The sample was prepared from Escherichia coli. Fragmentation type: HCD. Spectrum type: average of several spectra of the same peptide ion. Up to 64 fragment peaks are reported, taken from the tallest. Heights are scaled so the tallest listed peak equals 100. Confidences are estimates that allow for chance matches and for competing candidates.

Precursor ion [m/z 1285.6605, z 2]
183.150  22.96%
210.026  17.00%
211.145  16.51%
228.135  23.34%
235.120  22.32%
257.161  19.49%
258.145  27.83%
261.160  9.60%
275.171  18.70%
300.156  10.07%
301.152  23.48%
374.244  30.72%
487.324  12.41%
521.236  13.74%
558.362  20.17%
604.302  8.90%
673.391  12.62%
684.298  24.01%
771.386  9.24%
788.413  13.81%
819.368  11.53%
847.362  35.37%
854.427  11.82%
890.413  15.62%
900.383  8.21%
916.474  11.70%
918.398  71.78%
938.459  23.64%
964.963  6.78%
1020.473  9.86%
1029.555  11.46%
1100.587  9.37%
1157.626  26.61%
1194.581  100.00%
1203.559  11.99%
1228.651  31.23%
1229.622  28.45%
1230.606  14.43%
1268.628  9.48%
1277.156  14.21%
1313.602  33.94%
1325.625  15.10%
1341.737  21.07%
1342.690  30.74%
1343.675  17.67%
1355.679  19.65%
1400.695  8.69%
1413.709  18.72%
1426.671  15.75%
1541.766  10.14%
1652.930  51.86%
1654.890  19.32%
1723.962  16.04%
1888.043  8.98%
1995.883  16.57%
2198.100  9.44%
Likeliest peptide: KGN[Deamidated]GYYYAPTLLAGALQDDAIVQK
Reliability: confident, 99%
Calculated monoisotopic mass: 2569.3064 Da
Share of listed intensity explained: 56%
Cleavages seen: 17 of 23
Protein match: Gamma-aminobutyraldehyde dehydrogenase (patD, P77674)
Protein positions: 354-377
Organism: Escherichia coli
Stretches of unproven order: K1-N3, G4-Y5, P9-L11, Q23-K24
Annotation: 228.14 [VQ internal], 257.16 [y2-H2O], 258.15 [y2-NH3], 275.17 [y2], 300.16 [DAI internal], 301.15 [b3], 374.24 [y3], 487.32 [y4], 521.24 [b5], 558.36 [y5], 673.39 [y6], 684.30 [b6], 771.39 [b15^2], 788.41 [y7], 819.37 [a7], 847.36 [b7], 890.41 [a8], 900.38 [b8-H2O], 916.47 [y8], 918.40 [b8], 1029.56 [y9], 1100.59 [y10], 1157.63 [y11], 1228.65 [y12], 1277.16 [precursor-NH3^2], 1325.63 [b12-NH3], 1341.74 [y13], 1413.71 [b13], 1541.77 [b15], 1652.93 [y16], 1723.96 [y17]